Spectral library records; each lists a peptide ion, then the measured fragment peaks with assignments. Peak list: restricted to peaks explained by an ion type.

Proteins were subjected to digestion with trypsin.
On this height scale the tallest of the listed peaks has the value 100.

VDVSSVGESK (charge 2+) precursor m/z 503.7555
129.102 69 y1-H2O+
130.086 30 y1-NH3+
147.112 47 y1+
187.107 66 a2+
215.102 68 b2+
234.145 29 y2+
420.207 44 y4+
519.276 24 y5+
606.307 36 y6+
693.338 100 y7+
792.409 55 y8+
Estimated confidence: very high

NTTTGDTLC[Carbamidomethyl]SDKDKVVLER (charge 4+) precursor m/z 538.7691
133.043 22 immonium C(cam)
175.119 86 y1+
188.103 44 a2+
216.098 37 b2+
274.102 19 internal TGD
299.137 18 b3-H2O+
417.245 53 y3+
516.314 74 y4+
578.959 19 y15+++
594.832 46 y10++
612.643 18 y16+++
615.382 31 y5+
674.847 100 y11++
731.390 59 y12++
743.475 20 y6+
781.912 24 y13++
839.422 20 y14++
839.924 25 y14++ iso1
858.501 21 y7+
867.936 77 y15++
918.457 18 y16++
Estimated confidence: very high

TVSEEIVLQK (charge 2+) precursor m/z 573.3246
101.071 6 immonium Q
129.102 5 y1-H2O+
130.086 2 y1-NH3+
147.113 3 y1+
173.128 100 a2+
185.165 1 internal IV-CO
189.087 4 internal SE-CO
199.071 1 internal SE-H2O
201.123 19 b2+
213.159 2 internal IV
215.139 1 internal EI-CO
217.081 5 internal SE
242.150 3 internal LQ
243.133 2 internal EI
257.160 4 y2-H2O+
258.145 7 y2-NH3+
270.143 1 b3-H2O+
275.171 6 y2+
288.155 2 b3+
342.202 2 internal EIV
346.124 11 internal SEE
372.177 1 internal EEI
388.255 13 y3+
445.192 1 internal VSEE
459.208 11 internal SEEI
487.323 10 y4+
600.407 6 y5+
729.449 7 y6+
858.493 4 y7+
928.500 2 y8-NH3+
945.523 34 y8+
Estimated confidence: very high

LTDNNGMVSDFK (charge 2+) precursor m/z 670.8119
120.081 66 immonium F
129.102 82 y1-H2O+
130.086 28 y1-NH3+
147.113 64 y1+
187.144 94 a2+
197.128 17 b2-H2O+
215.139 47 b2+
294.181 100 y2+
496.239 76 y4+
595.307 45 y5+
598.246 14 b6-NH3+
726.345 34 y6+
783.369 58 y7+
897.410 39 y8+
1011.458 49 y9+
1109.453 20 y10-NH3+
1126.477 54 y10+
1227.526 28 y11+
Estimated confidence: very high

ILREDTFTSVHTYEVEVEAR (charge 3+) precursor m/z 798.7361
110.071 76 immonium H
120.081 10 immonium F
136.076 12 immonium Y
175.119 25 y1+
239.114 16 internal HT
246.156 55 y2+
474.267 18 y4+
514.263 9 internal LRED
523.268 13 b9-H2O++
603.310 12 y5+
607.792 34 y10-H2O++
616.798 34 y10++
627.344 18 b5+
650.337 31 b11++
691.856 23 b12-H2O++
700.859 29 b12++
702.376 33 y6+
773.391 10 b13-H2O++
782.391 7 b13++
792.731 86 precursor-H2O+++
831.419 37 y7+
846.913 23 b14++
875.462 12 b7+
896.450 11 b15++
960.969 15 b16++
976.512 14 b8+
994.482 74 y8+
1045.531 17 b9-H2O+
1063.542 30 b9+
1066.519 6 b18-NH3++
1077.515 7 y9-H2O+
1095.530 100 y9+
1134.613 35 a10+
1162.609 87 b10+
1232.589 32 y10+
Estimated confidence: very high

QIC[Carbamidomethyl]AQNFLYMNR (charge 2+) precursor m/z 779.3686
101.071 6 a1+
120.081 27 immonium F
133.043 27 immonium C(cam)
136.075 6 immonium Y
175.119 22 y1+
204.079 9 internal C[Carbamidomethyl]A-CO
214.154 63 a2+
224.139 18 b2-H2O+
225.122 6 b2-NH3+
232.074 9 internal C[Carbamidomethyl]A
242.149 19 b2+
272.134 7 y2-NH3+
289.160 15 y2+
360.135 12 internal C[Carbamidomethyl]AQ
384.169 13 b3-H2O+
385.153 43 b3-NH3+
402.179 11 b3+
420.202 29 y3+
455.206 5 b4-H2O+
456.190 10 b4-NH3+
583.264 55 y4+
696.347 38 y5+
698.289 7 b6-NH3+
770.361 76 precursor-H2O++
843.416 31 y6+
845.359 17 b7-NH3+
957.459 56 y7+
1068.492 15 y8-NH3+
1085.519 40 y8+
1139.529 6 y9-NH3+
1156.553 52 y9+
1299.556 7 y10-NH3+
1316.583 100 y10+
Estimated confidence: very high